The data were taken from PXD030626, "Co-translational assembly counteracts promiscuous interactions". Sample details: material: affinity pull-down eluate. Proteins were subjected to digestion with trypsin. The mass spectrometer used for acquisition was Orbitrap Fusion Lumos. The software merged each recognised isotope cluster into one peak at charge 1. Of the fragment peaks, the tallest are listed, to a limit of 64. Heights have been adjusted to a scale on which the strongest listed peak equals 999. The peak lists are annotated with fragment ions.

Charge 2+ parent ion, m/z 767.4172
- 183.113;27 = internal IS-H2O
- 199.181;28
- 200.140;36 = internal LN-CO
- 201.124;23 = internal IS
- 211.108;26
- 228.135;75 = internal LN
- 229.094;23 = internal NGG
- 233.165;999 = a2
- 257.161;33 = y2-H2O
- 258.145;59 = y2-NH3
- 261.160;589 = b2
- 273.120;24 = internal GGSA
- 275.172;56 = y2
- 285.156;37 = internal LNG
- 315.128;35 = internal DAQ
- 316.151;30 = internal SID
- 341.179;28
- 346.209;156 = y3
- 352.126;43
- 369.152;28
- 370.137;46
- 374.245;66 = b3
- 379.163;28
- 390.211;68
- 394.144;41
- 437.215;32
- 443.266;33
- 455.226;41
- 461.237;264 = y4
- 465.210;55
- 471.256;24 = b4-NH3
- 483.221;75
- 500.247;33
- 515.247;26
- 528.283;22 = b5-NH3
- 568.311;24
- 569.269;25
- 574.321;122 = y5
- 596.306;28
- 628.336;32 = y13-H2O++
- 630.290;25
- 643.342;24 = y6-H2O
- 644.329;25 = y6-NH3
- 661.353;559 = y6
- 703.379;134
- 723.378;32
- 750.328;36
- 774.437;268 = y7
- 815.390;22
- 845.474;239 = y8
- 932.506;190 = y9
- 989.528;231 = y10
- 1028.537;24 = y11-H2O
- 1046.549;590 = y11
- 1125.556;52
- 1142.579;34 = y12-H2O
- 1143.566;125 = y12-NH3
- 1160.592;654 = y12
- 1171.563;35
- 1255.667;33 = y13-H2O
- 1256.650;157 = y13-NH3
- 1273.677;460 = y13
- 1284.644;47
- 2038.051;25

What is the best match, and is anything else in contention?
FILNGGSAISIDAQK
Assignment confidence: very strong

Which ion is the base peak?
The m/z 233.165 peak is a2, meaning the first 2 residues (FI), charge 1+, minus CO.

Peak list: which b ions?
b2 and b3.

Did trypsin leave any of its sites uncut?
It has none.

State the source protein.
Long-chain-fatty-acid--CoA ligase 4 (FAA4, P47912), residues 425 to 439.